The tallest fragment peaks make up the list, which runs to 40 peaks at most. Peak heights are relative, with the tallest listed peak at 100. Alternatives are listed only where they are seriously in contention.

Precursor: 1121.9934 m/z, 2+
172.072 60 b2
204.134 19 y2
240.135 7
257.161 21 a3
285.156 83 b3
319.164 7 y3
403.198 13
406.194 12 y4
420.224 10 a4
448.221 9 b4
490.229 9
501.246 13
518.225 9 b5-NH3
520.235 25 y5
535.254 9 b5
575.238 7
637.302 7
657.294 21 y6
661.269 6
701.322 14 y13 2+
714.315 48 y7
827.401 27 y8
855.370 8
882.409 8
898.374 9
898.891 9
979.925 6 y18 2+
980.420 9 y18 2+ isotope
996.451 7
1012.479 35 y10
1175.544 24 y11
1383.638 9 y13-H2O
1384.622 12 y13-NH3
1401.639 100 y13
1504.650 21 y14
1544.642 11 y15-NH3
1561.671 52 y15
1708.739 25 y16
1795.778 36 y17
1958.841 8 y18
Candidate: GNLYSFGCPEYGQLGHNSDGK (confidence 99%)
Chemical formula: C97H139N27O33S; From protein: Protein RCC2 (Rcc2, Q8BK67)

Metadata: The biological source of the sample is Mus musculus. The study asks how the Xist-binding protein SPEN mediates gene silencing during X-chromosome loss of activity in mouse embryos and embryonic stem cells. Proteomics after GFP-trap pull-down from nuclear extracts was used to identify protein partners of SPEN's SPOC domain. Conditions of this sample: material: nuclear extract; extract: GFP-trap immunoprecipitate. The digestion used trypsin. For these measurements the instrument was Q Exactive HF-X and fragmentation was done by HCD.